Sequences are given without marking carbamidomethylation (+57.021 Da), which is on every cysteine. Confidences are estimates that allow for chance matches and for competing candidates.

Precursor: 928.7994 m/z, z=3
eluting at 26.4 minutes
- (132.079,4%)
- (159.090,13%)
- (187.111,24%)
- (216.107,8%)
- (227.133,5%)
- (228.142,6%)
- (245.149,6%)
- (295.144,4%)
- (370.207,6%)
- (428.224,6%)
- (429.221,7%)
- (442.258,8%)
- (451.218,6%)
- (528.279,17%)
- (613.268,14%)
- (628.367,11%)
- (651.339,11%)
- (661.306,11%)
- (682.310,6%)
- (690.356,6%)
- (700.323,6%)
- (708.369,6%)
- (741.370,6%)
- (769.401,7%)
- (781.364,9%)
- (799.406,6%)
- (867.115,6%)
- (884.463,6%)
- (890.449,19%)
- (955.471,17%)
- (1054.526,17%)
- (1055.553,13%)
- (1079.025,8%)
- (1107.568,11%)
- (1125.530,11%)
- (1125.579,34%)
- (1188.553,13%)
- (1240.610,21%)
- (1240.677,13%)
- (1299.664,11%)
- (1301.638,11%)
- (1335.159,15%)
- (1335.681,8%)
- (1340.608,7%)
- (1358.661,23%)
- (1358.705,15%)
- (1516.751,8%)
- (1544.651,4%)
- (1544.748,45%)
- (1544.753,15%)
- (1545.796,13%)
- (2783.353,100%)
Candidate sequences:
- GTAGAAVQSM[Oxidation]NLALGWPETDGLSVVGVAP 90%
Modified residues: oxidation on M10 | Elemental formula: C121H194N32O41S | Calculated monoisotopic mass: 2783.3800 Da | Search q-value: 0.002 | Residues whose order the peaks leave open: G1-V7, Q8-A13, P17-L22, S23-V24, V25-P29
Annotation: y5 = 442.258; y7 = 628.367; y13 = 1240.610; b7 = 528.279; b13 = 1188.553; b14 = 1301.638; b15 = 1358.661; b16 = 1544.753; y12-H2O = 1125.579; a16 = 1516.751; int(AAVQ) = 370.207; int(ALGW) = 428.224; W immonium = 159.090

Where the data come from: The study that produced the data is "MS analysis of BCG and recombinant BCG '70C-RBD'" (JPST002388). The study checks expression of a recombinant fusion protein (MPB70 C-terminal region with the SARS-CoV-2 spike receptor-binding domain) in Mycobacterium bovis BCG. Culture filtrate and cell lysate of parental BCG and recombinant BCG 70C-RBD were separated by SDS-PAGE, and bands near 40 and 60 kDa were analysed by LC-MS/MS. Sample conditions: organism: Mycobacterium bovis BCG; medium: Sauton medium; extract: SDS-PAGE gel band, in-gel trypsin digest. Digestion protease: trypsin. Instrument: TripleTOF 5600.